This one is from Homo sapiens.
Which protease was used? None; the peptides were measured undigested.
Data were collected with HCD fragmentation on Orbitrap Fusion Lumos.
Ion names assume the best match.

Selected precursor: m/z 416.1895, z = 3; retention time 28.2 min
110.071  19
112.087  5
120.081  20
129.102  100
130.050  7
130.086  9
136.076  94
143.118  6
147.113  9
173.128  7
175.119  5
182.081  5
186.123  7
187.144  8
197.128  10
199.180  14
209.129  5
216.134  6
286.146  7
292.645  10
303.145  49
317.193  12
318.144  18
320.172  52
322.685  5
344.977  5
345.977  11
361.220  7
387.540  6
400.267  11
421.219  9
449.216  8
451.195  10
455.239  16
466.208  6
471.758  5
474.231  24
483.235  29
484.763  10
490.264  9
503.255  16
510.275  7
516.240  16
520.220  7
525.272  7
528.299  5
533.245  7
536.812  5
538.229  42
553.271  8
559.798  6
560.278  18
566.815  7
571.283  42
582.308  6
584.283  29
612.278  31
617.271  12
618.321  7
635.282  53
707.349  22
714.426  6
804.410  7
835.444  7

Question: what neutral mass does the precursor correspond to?
Mass (neutral) 1245.547 Da, computed as (m/z − 1.00728) × 3.

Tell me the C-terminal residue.
Residue: methionine (M).

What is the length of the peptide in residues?
Its length is 9 residues.

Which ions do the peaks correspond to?
mz,ion
451.195,y3
538.229,y4
635.282,y5
318.144,y5^2+
320.172,b2
483.235,b3
612.278,b4
474.231,y4-CH4SO
520.220,y4-H2O
571.283,y5-CH4SO
617.271,y5-H2O
286.146,y5-CH4SO^2+
533.245,y8-H2O^2+
303.145,b2-NH3
466.208,b3-NH3
455.239,a3
584.283,a4
449.216,RYE internal
112.087,immonium R-NH3
136.076,immonium Y

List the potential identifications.
YRYEPSREM[Oxidation]
Estimated confidence: confident, 99%

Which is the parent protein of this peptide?
Serine incorporator 1 (SERINC1, Q9NRX5), residues 408 to 416.

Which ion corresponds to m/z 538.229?
The peak at m/z 538.229 is y4: the last 4 residues (SREM), charge 1+.

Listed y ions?
y3, y4 and y5.

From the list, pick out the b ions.
b2, b3 and b4.